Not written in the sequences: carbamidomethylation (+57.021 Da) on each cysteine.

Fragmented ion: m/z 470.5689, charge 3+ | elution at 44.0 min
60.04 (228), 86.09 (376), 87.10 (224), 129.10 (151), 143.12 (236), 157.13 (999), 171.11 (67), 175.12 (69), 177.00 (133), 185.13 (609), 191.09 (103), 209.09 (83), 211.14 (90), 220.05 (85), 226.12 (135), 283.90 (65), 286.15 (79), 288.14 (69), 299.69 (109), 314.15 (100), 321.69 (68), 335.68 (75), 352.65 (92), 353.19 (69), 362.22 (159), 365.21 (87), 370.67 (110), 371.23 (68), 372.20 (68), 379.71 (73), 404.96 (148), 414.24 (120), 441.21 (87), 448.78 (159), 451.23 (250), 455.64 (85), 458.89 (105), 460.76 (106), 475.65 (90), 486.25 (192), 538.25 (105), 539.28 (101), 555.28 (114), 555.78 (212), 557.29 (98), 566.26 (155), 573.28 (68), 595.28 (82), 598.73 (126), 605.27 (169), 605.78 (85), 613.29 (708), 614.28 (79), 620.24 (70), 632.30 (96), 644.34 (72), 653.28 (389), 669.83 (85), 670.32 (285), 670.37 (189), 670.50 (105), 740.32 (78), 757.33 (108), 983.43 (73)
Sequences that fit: {"ALDKELSSDFER": 0.99}
Theoretical neutral mass: 1408.6834 Da; Intensity explained: 50%; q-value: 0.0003; Protein match: Annexin (L484_022108, W9QYY2); Residues: 64-75; Observed mass: 1408.685 Da; Order taken from the database: K4-E5, F10-E11
Assignments:
ion	m/z
immonium S	60.04
immonium L/I	86.09
a2	157.13
y1	175.12
b2	185.13
y3++	226.12
y2-H2O	286.15
y6++	370.67
int(KEL)	371.23
y3	451.23
b5-H2O	539.28
y9++	555.78
b5	557.29
y4	566.26
y10++	613.29
y5	653.28
y11++	669.83
b6	670.37
y6	740.32

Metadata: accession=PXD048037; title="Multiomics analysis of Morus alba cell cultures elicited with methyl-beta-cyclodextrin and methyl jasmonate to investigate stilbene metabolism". Source species: Morus alba. Conditions of this sample: material: suspension culture cells; extract: total protein, phenol extraction, tryptic digest. Digested with trypsin. Instrument and fragmentation method: 6550 iFunnel Q-TOF LC/MS, CID.